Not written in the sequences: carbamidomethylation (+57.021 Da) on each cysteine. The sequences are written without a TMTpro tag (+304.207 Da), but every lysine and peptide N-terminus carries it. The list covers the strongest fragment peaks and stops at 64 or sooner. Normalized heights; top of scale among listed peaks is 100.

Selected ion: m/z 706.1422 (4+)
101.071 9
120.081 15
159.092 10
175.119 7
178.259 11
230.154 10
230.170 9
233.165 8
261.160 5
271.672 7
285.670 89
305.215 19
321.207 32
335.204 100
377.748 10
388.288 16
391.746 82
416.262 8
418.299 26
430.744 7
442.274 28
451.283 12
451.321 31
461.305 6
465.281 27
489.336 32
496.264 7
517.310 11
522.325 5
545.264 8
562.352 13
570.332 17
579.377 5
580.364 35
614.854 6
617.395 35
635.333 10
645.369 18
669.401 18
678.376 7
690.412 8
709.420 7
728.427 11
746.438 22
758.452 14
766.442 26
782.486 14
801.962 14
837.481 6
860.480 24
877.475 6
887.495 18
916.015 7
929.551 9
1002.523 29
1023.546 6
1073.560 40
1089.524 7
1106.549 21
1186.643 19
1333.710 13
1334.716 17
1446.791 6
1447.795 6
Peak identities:
- 451.321: y1 +K
- 580.364: y2 +E
- 766.442: y3 +W
- 1023.546: y5 +EQ
- 728.427: y6(2+) +K
- 801.962: y7(2+) +F
- 916.015: y9(2+) +DL
- 418.299: b1 +L
- 489.336: b2 +A
- 617.395: b3 +Q
- 746.438: b4 +E
- 860.480: b5 +N
- 1106.549: b7 +MD
- 562.352: y2-H2O
- 877.475: y4-NH3
- 1089.524: b7-NH3
- 690.412: int. KEQ
- 709.420: int. FKE
- 837.481: int. FKEQ
- 101.071: imm(Q)
- 120.081: imm(F)
- 159.092: imm(W)
- 305.215: tag ion
Candidate sequences:
1. LAQENMDLFKEQWEK: 99%
Modifications: only the fixed ones
Formula: C109[13C]21H204N24[15N]6O36S
Calculated monoisotopic mass: 2820.5302 Da
Error: +3.4 ppm
Explained intensity: 34%
Backbone bonds with an ion: 13 of 14
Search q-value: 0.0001
From protein: Catenin alpha-1 (Ctnna1, P26231)
Residues: 479-493
Observed mass: 2820.540 Da
Stretches of unproven order: E11-Q12
Probable second peptide in the scan: HQVLFIADEIQTGLAR (3+), giving y1 175.119, y4 416.262, y5 517.310, b2 570.332, y6 645.369, b3 669.401, y7 758.452, b4 782.486, y8 887.495, b5 929.551, y9 1002.523, y10 1073.560, y11 1186.643, y12 1333.710, y13 1446.791

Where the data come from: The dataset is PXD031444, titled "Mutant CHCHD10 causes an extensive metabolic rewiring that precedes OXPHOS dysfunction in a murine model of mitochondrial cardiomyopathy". This one is from Mus musculus. Sample details: material: heart. The protease here was trypsin. Measured on Orbitrap Fusion Lumos (HCD).